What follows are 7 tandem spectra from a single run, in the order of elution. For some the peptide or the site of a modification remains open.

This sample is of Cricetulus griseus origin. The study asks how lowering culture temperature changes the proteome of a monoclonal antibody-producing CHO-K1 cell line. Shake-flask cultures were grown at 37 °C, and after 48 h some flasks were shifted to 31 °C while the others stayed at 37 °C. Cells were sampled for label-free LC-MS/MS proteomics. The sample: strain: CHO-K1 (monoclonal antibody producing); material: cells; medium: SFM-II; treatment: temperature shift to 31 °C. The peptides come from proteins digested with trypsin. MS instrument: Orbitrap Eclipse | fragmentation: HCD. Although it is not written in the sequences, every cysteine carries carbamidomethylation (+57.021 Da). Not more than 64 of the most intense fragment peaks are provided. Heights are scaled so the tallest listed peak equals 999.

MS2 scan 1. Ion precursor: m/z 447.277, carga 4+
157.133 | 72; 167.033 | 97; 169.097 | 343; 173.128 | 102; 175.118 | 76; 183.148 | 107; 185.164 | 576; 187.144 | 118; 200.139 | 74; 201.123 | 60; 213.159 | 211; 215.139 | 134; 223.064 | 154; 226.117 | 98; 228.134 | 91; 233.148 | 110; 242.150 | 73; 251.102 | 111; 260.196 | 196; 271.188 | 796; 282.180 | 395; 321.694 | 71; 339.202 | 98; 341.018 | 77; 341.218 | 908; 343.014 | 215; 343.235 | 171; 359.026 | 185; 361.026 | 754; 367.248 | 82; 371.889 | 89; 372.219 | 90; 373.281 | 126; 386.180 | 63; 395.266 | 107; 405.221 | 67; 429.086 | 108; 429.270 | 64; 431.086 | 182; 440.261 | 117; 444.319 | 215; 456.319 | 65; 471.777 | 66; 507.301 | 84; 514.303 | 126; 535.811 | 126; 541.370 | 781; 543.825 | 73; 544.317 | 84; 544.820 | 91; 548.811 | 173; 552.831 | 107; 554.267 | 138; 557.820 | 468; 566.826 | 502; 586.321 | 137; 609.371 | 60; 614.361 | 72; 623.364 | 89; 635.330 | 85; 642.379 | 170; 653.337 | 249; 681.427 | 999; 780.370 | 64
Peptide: PIRPKPPSATSIPAILK (confidence 0.85)
PTMs: none
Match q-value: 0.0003
Observed mass: 1785.079 Da
Order not fixed by the main ion series: P1-R3, P4-S11, L16-K17
Ions assigned:
175.118  b(3)-H2O^2+
183.148  a(2)
187.144  y(3)^2+
260.196  y(2)
271.188  y(5)^2+
282.180  int IPA
367.248  b(3)
373.281  y(3)
395.266  int IPAI
444.319  y(4)
514.303  b(10)-H2O^2+
541.370  y(5)
557.820  b(11)-H2O^2+
566.826  b(11)^2+
614.361  b(12)-H2O^2+
623.364  b(12)^2+

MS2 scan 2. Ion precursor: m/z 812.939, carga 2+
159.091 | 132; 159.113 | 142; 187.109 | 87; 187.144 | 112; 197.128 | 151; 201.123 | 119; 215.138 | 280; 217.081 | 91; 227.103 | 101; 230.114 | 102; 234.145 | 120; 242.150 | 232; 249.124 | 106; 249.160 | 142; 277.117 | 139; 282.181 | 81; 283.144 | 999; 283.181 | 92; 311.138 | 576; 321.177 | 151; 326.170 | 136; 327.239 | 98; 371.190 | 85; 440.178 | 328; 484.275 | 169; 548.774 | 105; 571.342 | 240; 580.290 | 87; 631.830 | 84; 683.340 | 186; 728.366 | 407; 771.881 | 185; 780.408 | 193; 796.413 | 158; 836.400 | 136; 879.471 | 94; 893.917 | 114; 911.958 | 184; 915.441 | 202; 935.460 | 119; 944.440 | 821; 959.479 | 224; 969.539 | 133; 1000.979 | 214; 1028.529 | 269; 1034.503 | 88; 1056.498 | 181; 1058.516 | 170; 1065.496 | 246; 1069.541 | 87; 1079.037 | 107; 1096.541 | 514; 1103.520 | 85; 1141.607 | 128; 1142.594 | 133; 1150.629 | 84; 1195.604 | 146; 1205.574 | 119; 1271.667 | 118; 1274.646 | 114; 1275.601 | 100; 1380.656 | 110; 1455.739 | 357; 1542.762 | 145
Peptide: LAGLEILNDDPDLVK (confidence 0.80)
Observed mass: 1623.863 Da
Ions assigned:
242.150  b(3)
484.275  b(5)
571.342  y(5)
915.441  y(8)
1028.529  y(9)
1141.607  y(10)

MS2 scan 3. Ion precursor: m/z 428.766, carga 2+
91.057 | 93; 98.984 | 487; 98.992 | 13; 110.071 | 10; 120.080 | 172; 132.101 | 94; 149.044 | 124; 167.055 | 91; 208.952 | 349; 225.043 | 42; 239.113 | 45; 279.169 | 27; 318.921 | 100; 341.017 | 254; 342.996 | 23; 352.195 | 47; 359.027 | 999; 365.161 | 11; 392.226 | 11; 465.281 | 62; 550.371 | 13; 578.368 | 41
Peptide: THILLFL (confidence 0.85)
PTMs: none
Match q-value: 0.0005
Observed mass: 855.517 Da
Order not fixed by the main ion series: T1-H2
Ions assigned:
110.071  immonium H
120.080  immonium F
132.101  y(1)
239.113  b(2)
279.169  y(2)
352.195  b(3)
465.281  b(4)
550.371  a(5)
578.368  b(5)

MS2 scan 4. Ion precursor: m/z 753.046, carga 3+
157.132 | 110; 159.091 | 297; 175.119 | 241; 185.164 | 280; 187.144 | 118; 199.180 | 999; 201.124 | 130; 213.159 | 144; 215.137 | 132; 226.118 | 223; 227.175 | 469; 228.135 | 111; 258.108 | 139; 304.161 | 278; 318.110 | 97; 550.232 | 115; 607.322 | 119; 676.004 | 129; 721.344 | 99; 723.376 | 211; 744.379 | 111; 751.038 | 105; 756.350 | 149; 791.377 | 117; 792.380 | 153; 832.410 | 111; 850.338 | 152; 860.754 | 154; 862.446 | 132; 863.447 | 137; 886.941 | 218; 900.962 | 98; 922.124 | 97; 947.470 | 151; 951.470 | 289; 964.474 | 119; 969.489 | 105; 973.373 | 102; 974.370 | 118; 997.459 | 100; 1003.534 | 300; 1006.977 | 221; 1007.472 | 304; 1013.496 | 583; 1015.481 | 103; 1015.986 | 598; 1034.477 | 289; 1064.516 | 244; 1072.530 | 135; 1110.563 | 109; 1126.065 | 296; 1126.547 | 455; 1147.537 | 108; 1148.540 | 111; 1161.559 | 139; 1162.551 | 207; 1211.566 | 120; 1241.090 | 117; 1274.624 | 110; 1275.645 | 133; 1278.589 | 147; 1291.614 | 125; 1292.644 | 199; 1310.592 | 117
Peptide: LLEEFVNHIQ(deam)ELQIMDER (confidence 0.55) or LLEEFVN(deam)HIQELQIMDER (confidence 0.15) or LLEEFVNHIQELQ(deam)IMDER (confidence 0.10)
Observed mass: 2256.116 Da
Ions assigned, assuming the first:
175.119  y(1)
199.180  a(2)
227.175  b(2)
304.161  y(2)
550.232  y(4)
791.377  y(6)
886.941  y(14)^2+
951.470  y(15)^2+
1006.977  y(16)-H2O^2+
1007.472  y(16)-NH3^2+
1015.481  y(8)-H2O
1015.986  y(16)^2+
1072.530  y(17)^2+
1162.551  y(9)
1275.645  y(10)

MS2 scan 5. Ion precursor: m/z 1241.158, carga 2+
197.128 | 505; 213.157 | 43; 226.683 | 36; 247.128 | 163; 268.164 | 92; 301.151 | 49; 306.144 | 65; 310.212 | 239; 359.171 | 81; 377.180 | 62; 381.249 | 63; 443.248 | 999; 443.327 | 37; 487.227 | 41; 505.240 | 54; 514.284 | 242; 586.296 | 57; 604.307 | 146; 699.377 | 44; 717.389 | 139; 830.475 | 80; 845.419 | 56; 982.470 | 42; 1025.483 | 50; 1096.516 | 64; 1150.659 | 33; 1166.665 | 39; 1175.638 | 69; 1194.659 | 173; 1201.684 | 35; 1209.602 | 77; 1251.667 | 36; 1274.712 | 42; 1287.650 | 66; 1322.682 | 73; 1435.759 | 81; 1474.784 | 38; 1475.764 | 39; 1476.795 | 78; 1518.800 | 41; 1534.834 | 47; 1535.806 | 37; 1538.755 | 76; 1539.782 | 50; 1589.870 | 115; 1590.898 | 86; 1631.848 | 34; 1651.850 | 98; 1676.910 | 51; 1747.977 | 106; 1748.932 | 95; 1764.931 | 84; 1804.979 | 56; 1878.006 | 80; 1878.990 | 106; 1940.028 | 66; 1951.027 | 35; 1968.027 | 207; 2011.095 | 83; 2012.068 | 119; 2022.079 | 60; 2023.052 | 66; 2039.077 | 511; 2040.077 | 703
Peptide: M(ox)LETLRERLLSVQQDFTSGLK with an M+1 precursor (confidence 0.60)
Observed mass: 2480.301 Da (M+1 peak)
Ions assigned:
197.128  b(2)-CH4SO
586.296  b(5)-H2O
604.307  b(5)
1209.602  y(11)
1322.682  y(12)
1435.759  y(13)

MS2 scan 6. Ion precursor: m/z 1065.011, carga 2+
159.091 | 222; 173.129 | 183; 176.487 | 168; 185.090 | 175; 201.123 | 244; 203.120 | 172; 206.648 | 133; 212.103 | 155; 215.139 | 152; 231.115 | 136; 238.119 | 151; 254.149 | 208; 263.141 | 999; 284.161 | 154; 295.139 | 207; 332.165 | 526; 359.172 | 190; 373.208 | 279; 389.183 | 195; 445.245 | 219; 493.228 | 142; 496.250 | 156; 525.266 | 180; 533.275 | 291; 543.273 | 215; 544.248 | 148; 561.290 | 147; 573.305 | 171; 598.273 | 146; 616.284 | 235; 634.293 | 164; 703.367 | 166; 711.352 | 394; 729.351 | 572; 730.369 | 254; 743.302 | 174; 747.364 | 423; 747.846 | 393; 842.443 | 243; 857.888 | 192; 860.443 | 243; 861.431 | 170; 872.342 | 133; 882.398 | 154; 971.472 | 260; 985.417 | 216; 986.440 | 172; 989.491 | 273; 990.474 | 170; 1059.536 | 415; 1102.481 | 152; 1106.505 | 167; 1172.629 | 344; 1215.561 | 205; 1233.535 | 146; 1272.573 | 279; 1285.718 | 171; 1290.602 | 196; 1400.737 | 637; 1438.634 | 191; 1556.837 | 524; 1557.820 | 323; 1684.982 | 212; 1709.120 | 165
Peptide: LSATSTWLEDEGFGATTVML (confidence 0.90)
PTMs: none
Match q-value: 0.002
Observed mass: 2128.007 Da
Order not fixed by the main ion series: L1-S2, A3-T4, S5-T6, D10-V18, M19-L20
Ions assigned:
159.091  immonium W
173.129  a(2)
201.123  b(2)
254.149  b(3)-H2O
263.141  y(2)
332.165  int TVM
373.208  b(4)
445.245  y(4)-H2O
543.273  b(6)-H2O
561.290  b(6)
729.351  b(7)-H2O
747.364  b(7)
842.443  b(8)-H2O
860.443  b(8)
971.472  b(9)-H2O
989.491  b(9)
1272.573  b(12)-H2O

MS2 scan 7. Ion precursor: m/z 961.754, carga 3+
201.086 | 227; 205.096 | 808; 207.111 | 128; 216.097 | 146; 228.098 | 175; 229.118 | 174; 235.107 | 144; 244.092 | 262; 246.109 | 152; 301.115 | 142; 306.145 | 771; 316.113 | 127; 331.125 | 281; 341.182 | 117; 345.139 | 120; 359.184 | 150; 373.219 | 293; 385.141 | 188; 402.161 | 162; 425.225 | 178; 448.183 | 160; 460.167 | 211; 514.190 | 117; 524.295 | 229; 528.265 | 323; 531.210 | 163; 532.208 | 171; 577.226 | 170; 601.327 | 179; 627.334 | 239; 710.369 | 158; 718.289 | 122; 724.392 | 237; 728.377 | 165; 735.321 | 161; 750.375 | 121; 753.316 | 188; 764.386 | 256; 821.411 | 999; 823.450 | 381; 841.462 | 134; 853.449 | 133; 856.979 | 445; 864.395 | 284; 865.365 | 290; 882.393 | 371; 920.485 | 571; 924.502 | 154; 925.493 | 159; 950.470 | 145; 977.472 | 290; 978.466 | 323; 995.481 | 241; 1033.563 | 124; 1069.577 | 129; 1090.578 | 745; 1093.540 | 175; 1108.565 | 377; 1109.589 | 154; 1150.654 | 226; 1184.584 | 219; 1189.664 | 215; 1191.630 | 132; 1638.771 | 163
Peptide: SGTIFDNFLITNDEAYAEEFGNETW (confidence 0.90)
PTMs: none
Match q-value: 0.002
Observed mass: 2882.240 Da
Order not fixed by the main ion series: S1-T3, I4-N7, T11-A15, Y16-E19, F20-E23
Ions assigned:
205.096  y(1)
228.098  b(3)-H2O
246.109  b(3)
301.115  int GNE
306.145  y(2)
316.113  int DEA
331.125  int TND
341.182  b(4)-H2O
345.139  int NET
402.161  int GNET
448.183  int EFGN
460.167  int TNDE
531.210  y(4)-H2O
532.208  y(4)-NH3
735.321  b(7)
753.316  y(6)
864.395  b(8)-H2O
865.365  b(8)-NH3
882.393  b(8)
977.472  b(9)-H2O
978.466  b(9)-NH3
995.481  b(9)
1108.565  b(10)
1638.771  b(15)